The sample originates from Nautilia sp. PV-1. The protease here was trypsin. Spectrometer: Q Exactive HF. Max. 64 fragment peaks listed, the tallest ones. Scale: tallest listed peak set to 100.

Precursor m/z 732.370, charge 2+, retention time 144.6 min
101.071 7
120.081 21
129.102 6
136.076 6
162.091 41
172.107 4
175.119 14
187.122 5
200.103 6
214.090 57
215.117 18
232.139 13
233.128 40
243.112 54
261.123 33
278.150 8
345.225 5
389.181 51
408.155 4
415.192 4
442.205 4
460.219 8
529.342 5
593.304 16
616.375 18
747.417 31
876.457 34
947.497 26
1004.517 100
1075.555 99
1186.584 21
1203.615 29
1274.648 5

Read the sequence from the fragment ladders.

The precursor appears at m/z 732.370 with charge 2+; its neutral mass is 1462.725 Da.

Stepping through the y ions from the C-terminus, beginning from water plus a proton (19.018):
y1 175.119: +156.101 = R
y2 232.139: +57.020 = G
y3 345.225: +113.086 = L/I
y5 529.342: +184.117 = perhaps A + L/I (order unknown)
y6 616.375: +87.033 = S
y7 747.417: +131.042 = M
y8 876.457: +129.040 = E
y9 947.497: +71.040 = A
y10 1004.517: +57.020 = G
y11 1075.555: +71.038 = A
y12 1203.615: +128.060 = Q
y13 1274.648: +71.033 = A
Interval from the last y ion to the full peptide (MH+): 189.08 = F with the terminal +42.01

The b ions, taken from the N-terminus, build up from a proton (1.007):
b2 261.123: +260.116 = perhaps L/I + M(+15.99), or P + Y (order unknown)
b3 389.181: +128.058 = Q
b4 460.219: +71.038 = A

Result: (+42.01)-FAQAGAEMS[gap 184.117]LGR, incomplete where a mass is shown. Any L could be I.

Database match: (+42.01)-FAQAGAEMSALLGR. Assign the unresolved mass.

AL weighs 184.121, for the gap of 184.117.
Peptide mass: 1462.724 Da (calculated).

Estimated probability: 85%
Identified fragments:
mz,ion
101.071,imm(Q)
120.081,imm(F)
162.091,a1
172.107,internal AQ-CO
175.119,y1
200.103,internal AQ
232.139,y2
233.128,a2
243.112,b2-H2O
261.123,b2
345.225,y3
389.181,b3
442.205,b4-H2O
460.219,b4
529.342,y5
593.304,y12-H2O^2
616.375,y6
747.417,y7
876.457,y8
947.497,y9
1004.517,y10
1075.555,y11
1186.584,y12-NH3
1203.615,y12
1274.648,y13